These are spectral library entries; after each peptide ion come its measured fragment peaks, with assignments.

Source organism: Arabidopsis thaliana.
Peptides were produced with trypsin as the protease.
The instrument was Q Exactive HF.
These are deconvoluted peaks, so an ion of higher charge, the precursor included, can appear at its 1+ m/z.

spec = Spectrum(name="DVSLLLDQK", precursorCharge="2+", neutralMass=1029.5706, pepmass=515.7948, mz=[72.081, 84.081, 86.097, 89.060, 110.072, 120.081, 129.102, 133.086, 136.076, 147.113, 157.133, 173.128, 175.119, 177.112, 185.165, 187.108, 201.123, 203.139, 213.160, 215.103, 230.077, 258.144, 275.171, 284.124, 302.134, 314.207, 333.188, 390.199, 397.207, 432.238, 499.278, 503.282, 545.321, 616.365, 729.453, 731.382, 736.361, 739.398, 816.481, 819.449], intensity=[167, 49, 644, 71, 72, 105, 97, 97, 124, 64, 52, 97, 81, 51, 167, 1000, 98, 50, 93, 257, 87, 82, 134, 125, 80, 76, 63, 139, 66, 71, 70, 145, 56, 281, 81, 89, 208, 63, 375, 59], ion=["Imm-V", "Imm-K-NH3", "Imm-L/I", "", "", "", "y1-H2O", "", "", "y1", "", "SL-CO internal", "", "", "", "a2", "SL internal", "", "", "b2", "", "y2-NH3", "y2", "b3-H2O", "b3", "SLL internal", "", "y3", "b4-H2O", "", "", "y4", "", "y5", "y6", "", "", "", "y7", ""])
Match confidence: near certain, 99%

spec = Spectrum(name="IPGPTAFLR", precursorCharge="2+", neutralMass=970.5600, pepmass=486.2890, mz=[70.066, 72.081, 84.081, 86.097, 102.055, 116.071, 120.081, 127.087, 129.102, 130.086, 136.076, 143.118, 147.113, 155.081, 171.113, 173.092, 173.129, 175.119, 183.149, 185.165, 199.180, 201.124, 211.144, 213.160, 215.138, 219.149, 244.165, 268.165, 381.218, 420.743, 429.208, 435.271, 506.308, 607.354, 613.437, 704.409, 724.369, 761.431, 858.484, 971.581], intensity=[252, 153, 38, 421, 19, 19, 107, 29, 56, 26, 57, 19, 53, 113, 19, 19, 22, 72, 97, 54, 46, 26, 70, 28, 23, 32, 21, 18, 25, 46, 31, 21, 37, 34, 19, 355, 21, 284, 1000, 177], ion=["Imm-P", "", "", "Imm-L/I", "", "", "Imm-F", "PG-CO internal", "", "", "", "", "", "PG internal", "", "TA internal", "", "y1", "a2", "", "", "", "b2", "", "", "", "", "b3", "y7^2", "y8-H2O^2", "", "y3", "y4", "y5", "", "y6", "", "y7", "y8", ""])
Match confidence: near certain, 99%

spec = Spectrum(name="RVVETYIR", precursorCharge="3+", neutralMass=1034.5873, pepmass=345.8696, mz=[72.081, 74.061, 84.045, 86.097, 102.055, 110.072, 130.050, 136.076, 157.108, 164.129, 167.082, 175.119, 226.137, 228.182, 237.123, 239.146, 249.159, 256.177, 265.119, 270.169, 271.177, 288.203, 324.531, 327.250, 351.702, 355.245, 359.241, 451.267, 456.293, 484.288, 521.320, 541.307, 552.314, 567.330, 585.335, 645.330, 663.344, 681.354, 999.572, 1017.584], intensity=[475, 250, 227, 217, 497, 49, 71, 621, 83, 61, 50, 606, 100, 218, 113, 151, 90, 811, 53, 48, 102, 1000, 47, 309, 75, 933, 86, 755, 156, 610, 60, 49, 460, 121, 143, 50, 224, 91, 201, 172], ion=["Imm-V", "Imm-T", "Imm-E-H2O", "Imm-L/I", "Imm-E", "", "", "Imm-Y", "y1-H2O", "", "", "y1", "y3^2", "a2", "TY-CO internal", "", "", "b2", "TY internal", "", "y2-NH3", "y2", "", "a3", "", "b3", "", "y3", "a4", "b4", "", "", "y4", "b5-H2O", "b5", "", "y5-H2O", "y5", "", ""])
Match confidence: near certain, 99%